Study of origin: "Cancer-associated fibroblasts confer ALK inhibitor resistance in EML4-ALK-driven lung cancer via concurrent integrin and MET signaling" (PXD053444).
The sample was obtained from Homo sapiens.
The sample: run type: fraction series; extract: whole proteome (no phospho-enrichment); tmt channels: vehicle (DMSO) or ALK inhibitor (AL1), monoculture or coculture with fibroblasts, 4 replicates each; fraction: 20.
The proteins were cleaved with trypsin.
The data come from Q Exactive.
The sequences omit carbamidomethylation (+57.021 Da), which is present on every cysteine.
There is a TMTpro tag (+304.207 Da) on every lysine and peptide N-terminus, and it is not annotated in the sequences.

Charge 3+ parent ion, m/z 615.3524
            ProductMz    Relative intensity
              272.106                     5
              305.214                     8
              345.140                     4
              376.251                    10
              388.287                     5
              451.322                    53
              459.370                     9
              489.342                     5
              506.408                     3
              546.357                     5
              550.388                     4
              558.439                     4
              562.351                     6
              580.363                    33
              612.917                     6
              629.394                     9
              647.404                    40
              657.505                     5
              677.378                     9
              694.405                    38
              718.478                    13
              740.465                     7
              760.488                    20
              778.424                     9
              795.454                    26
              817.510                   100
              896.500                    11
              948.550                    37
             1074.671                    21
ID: ALGTLGMTTNEK
Posterior probability: 0.99
Formula: C67[13C]14H140N16[15N]4O25S; Mass error: -0.9 ppm; Matched intensity: 83%; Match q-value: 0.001; Source protein: E3 ubiquitin-protein ligase UBR4 (UBR4, Q5T4S7); Taxon: Homo sapiens; Order not fixed by the main ion series: L2-G3
Ions assigned:
817.51: b6
451.32: y1
647.40: b4
694.41: y3
948.55: b7
580.36: y2
795.45: y4
760.49: b5
896.50: y5
376.25: b1
677.38: y3-NH3
629.39: b4-H2O
778.42: y4-NH3
305.21: tag ion
562.35: y2-H2O
546.36: b3
345.14: internal-TNE